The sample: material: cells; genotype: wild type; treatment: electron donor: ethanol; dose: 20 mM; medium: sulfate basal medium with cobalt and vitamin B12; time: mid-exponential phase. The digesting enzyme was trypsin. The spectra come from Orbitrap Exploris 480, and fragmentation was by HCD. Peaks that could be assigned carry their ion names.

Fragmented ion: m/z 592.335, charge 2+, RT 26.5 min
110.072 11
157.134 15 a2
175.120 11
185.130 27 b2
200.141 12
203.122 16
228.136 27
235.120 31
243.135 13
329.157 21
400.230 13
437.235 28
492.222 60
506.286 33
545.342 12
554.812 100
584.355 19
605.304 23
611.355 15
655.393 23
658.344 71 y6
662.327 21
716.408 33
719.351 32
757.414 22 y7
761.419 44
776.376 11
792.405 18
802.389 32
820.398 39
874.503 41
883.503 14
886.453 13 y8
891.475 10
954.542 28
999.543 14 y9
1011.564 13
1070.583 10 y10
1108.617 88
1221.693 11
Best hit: IALEVPGVEEK
Confidence: 99%
Modified residues: none
Calculated monoisotopic mass: 1182.6496 Da
Matched intensity: 16%
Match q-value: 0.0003
Protein match: Hsp20/alpha crystallin family protein (C3Y92_06030, A0A4V0YQM5)
Precursor neutral mass: 1182.655 Da
Probably co-isolated: RGDYLGGTVQVIPHITDEIKR, 4+, precursor 592.58. Ions: y1 (175.12); b3 (329.16); b4 (492.22); y4 (545.34); b5 (605.30); b6 (662.33); b7 (719.35); y6 (761.42); b8 (820.40); y7 (874.50); y8 (1011.56); y9 (1108.62)